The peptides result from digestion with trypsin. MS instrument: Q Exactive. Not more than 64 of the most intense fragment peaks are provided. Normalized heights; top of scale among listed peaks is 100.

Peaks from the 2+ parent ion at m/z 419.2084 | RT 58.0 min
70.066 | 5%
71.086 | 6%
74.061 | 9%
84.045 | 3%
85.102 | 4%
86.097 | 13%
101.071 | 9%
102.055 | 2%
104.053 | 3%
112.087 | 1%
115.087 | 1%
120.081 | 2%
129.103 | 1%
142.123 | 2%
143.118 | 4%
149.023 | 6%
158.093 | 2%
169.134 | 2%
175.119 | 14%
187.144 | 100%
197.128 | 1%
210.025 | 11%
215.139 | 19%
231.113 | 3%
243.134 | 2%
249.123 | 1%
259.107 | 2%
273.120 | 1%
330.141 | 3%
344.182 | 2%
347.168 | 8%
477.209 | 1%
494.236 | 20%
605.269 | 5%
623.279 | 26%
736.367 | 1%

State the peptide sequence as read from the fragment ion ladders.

Precursor (2+) at m/z 419.2084: neutral mass 836.402 Da.

y ladder as read from the C-terminus, with water plus a proton (19.018) as the base:
y1 175.119: +156.101 = R
y3 347.168: +172.049 = a gap that fits D + G (order open)
y4 494.236: +147.068 = F
y5 623.279: +129.043 = E
y6 736.367: +113.088 = L/I
From the final y ion to the full peptide (MH+): 101.04 = T

b ladder from the N-terminus, baseline proton = 1.007:
b2 215.139: +214.132 = a gap that fits L/I + T (order open)
b3 344.182: +129.043 = E

These singly charged ions give only part of the sequence: TLEF(172.049 Da)R. Read L as L or I.

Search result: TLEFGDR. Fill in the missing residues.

172.049: GD, 172.048 by calculation
Its calculated mass is 836.403 Da, and the precursor gives 836.402.

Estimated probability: 99%
What each peak is: a2 = 187.14; y5 = 623.28; y4 = 494.24; b2 = 215.14; y1 = 175.12; imm L/I = 86.10; a1 = 74.06; y3 = 347.17; y5-H2O = 605.27; imm E-H2O = 84.05; y3-NH3 = 330.14; y1-NH3 = 158.09; LE internal = 243.13; imm E = 102.06; imm F = 120.08; b3 = 344.18; y4-NH3 = 477.21; imm R-NH3 = 112.09; y6 = 736.37; b2-H2O = 197.13; y2-NH3 = 273.12